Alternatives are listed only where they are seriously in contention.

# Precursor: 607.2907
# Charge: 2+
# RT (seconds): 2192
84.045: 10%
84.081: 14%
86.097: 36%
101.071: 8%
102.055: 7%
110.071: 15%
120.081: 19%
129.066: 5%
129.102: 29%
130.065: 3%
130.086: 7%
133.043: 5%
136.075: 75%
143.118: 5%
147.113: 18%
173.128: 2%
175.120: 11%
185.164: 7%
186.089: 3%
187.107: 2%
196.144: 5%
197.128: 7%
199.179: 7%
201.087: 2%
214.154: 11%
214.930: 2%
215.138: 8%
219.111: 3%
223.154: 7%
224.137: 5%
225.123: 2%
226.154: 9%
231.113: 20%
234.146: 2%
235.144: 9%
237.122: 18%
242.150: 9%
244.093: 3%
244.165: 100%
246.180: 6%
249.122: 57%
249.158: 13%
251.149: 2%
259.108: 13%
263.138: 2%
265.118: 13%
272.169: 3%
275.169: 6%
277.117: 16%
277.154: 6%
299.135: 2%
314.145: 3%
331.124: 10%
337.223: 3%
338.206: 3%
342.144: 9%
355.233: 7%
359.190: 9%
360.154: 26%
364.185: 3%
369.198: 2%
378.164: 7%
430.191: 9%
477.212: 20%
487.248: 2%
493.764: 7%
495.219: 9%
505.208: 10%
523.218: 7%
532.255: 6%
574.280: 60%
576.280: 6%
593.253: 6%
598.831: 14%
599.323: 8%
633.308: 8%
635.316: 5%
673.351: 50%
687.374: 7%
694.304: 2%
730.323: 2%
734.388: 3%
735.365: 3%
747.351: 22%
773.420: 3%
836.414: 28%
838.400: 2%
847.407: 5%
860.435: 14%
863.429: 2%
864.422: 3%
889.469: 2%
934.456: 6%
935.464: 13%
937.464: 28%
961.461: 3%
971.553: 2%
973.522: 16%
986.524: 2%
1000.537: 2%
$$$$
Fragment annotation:
84.045  imm E-H2O
84.081  imm K-NH3
101.071  imm Q
102.055  a1
120.081  imm F
129.102  y1-H2O
130.086  y1-NH3
136.075  imm Y
147.113  y1
187.107  int VS
226.154  y2-H2O
235.144  int YV-CO
237.122  int TY-CO
244.093  int QD
244.165  y2
249.122  a2
259.108  b2-H2O
263.138  int YV
265.118  int TY
277.117  b2
331.124  int SQD
359.190  y3
360.154  b3-H2O
364.185  int TYV
378.164  b3
430.191  int VSQD
487.248  y4
523.218  b4-H2O
574.280  y5
673.351  y6
836.414  y7
937.464  y8
Proposed peptide: EFTYVSQDPK, near certain
Modified residues: none; Chemical formula: C55H80N12O19; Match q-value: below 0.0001; Order not shown by the fragments: E1-F2
Probable co-eluting peptide: QLLINTYGHR/2 at m/z 607.84, with y1 175.120, b2 242.150, b3 355.233, y3 369.198, y5 633.308, y6 747.351, y7 860.435, y8 973.522

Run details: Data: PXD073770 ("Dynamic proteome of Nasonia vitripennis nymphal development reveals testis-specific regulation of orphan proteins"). The sample was taken from Nasonia vitripennis. The proteins were cleaved with trypsin. For these measurements the instrument was Q Exactive HF.